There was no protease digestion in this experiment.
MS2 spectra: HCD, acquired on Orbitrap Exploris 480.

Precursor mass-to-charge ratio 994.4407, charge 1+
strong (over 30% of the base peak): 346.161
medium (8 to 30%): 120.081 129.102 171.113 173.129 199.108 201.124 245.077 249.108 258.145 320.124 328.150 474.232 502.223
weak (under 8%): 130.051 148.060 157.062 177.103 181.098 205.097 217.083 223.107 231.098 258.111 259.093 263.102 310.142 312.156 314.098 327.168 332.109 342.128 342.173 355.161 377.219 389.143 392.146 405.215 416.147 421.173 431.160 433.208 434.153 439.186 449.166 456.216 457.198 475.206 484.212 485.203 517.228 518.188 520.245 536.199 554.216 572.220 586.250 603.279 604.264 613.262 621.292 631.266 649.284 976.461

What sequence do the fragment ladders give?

The precursor m/z of 994.4407 at charge 1+ translates to a neutral mass of 993.433 Da.

y-ion series, C-terminus onward, starting at 19.018 (water plus a proton):
y1 148.060: +129.042 = E
y2 249.108: +101.048 = T
y3 346.161: +97.053 = P
y4 475.206: +129.045 = E
Last y ion to MH+: 519.23 = unidentified residues

Starting from a proton (1.007), the b series reads from the N-terminus:
b2 201.124: +200.117 = maybe L/I + S, or T + V; order not shown
b3 258.145: +57.021 = G
b4 405.215: +147.070 = F
b5 520.245: +115.030 = D
b6 649.284: +129.039 = E
Remaining mass between the last b ion and MH+ - H2O: 327.15 = unidentified residues

That gives [gap 200.117]GFDEPTE; these steps do not settle the rest.

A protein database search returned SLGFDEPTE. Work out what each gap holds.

200.117: SL, 200.116 by calculation
Total: 993.429 Da calculated, 993.433 Da from the precursor.

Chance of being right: 99%
Interpreted peaks:
148.060  y1
249.108  y2
346.161  y3
475.206  y4
201.124  b2
258.145  b3
405.215  b4
520.245  b5
649.284  b6
130.051  y1-H2O
231.098  y2-H2O
328.150  y3-H2O
457.198  y4-H2O
572.220  y5-H2O
631.266  b6-H2O
173.129  a2
377.219  a4
621.292  a6
171.113  int LG
177.103  int GF-CO
181.098  int PT-H2O
199.108  int PT
205.097  int GF
217.083  int DE-CO
245.077  int DE
263.102  int FD
320.124  int GFD
342.128  int DEP
392.146  int FDE
433.208  int LGFD
449.166  int GFDE
120.081  Imm-F